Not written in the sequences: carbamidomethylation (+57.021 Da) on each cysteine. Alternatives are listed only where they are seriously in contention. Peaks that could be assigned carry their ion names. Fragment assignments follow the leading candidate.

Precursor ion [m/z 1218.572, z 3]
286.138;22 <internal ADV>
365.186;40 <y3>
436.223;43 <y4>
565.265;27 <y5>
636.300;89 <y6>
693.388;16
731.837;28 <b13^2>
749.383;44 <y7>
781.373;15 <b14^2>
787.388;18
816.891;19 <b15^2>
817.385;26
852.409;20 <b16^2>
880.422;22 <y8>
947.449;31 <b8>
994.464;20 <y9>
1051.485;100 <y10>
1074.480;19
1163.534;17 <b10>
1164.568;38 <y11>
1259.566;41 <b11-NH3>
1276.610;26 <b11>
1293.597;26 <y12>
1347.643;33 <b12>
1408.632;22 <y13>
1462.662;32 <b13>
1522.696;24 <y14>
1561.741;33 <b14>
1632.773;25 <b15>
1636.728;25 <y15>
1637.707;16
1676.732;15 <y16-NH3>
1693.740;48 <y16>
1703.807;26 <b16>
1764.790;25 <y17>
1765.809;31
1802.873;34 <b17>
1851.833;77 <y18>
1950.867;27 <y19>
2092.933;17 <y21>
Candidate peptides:
1. KMSKEVEDSELADVAAVSAGNNDEIGNMIAEAMSK, confident, 99%
Modifications: none
Molecular formula: C149H249N41O59S3
Theoretical neutral mass: 3652.6906 Da
Explained intensity: 90%
Backbone bonds with an ion: 24 of 34
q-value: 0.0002
Neutral mass: 3652.694 Da
Order not shown by the fragments: K1-D8, S9-E10, M33-K35

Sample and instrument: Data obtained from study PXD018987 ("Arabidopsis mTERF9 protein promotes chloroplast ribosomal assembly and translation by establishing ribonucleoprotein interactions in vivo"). The sample under study is from Arabidopsis thaliana. The study defines the in vivo protein interactome of the chloroplast mTERF9 protein in Arabidopsis by co-immunoprecipitation followed by mass spectrometry. Immunoprecipitates from the mTERF9 bait line are compared with wild-type controls, each in triplicate and each done in two conditions, coded as with and without (probably RNase treatment). Protein cleavage by trypsin. The mass spectrometer used for acquisition was Q Exactive.